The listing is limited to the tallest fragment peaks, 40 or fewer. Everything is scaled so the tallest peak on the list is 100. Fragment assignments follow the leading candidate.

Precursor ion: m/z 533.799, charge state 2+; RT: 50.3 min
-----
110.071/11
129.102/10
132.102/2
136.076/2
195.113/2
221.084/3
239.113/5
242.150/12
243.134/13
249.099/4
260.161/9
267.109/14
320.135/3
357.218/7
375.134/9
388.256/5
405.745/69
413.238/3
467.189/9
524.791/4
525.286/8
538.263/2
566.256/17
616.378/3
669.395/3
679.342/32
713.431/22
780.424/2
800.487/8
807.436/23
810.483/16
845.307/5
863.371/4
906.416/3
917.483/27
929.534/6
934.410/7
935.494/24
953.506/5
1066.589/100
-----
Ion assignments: 132.102 (y1 +L) | 260.161 (y2 +Q) | 388.256 (y3 +K) | 800.487 (y7) | 929.534 (y8 +E) | 267.109 (b2 +HE) | 467.189 (b4 +AE) | 566.256 (b5 +V) | 679.342 (b6 +L) | 807.436 (b7 +K) | 935.494 (b8 +Q) | 242.150 (y2-H2O) | 243.134 (y2-NH3) | 249.099 (b2-H2O) | 320.135 (b3-H2O) | 917.483 (b8-H2O) | 239.113 (a2) | 538.263 (a5) | 524.791 (precursor-H2O++) | 525.286 (precursor-NH3++) | 1066.589 (precursor) | 413.238 (int(AEVL)) | 110.071 (imm(H))
ID: HEAEVLKQL
Assignment confidence: almost certain, 99%
Molecular formula: C47H79N13O15
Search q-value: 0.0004
Source protein: Stathmin (STMN1, P16949)
Residues: 64-72
Taxon: Homo sapiens
Measured neutral mass: 1065.583 Da
Order taken from the database: A3-E4

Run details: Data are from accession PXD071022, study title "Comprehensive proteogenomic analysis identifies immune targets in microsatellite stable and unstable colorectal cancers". The sample was obtained from Homo sapiens. Sample details: material: primary tumor tissue (colon); clinical group: colorectal adenocarcinoma; extract: HLA class I peptides (W6/32 immunoprecipitation). The analysis was done without digesting the sample with a protease. MS instrument: Orbitrap Ascend.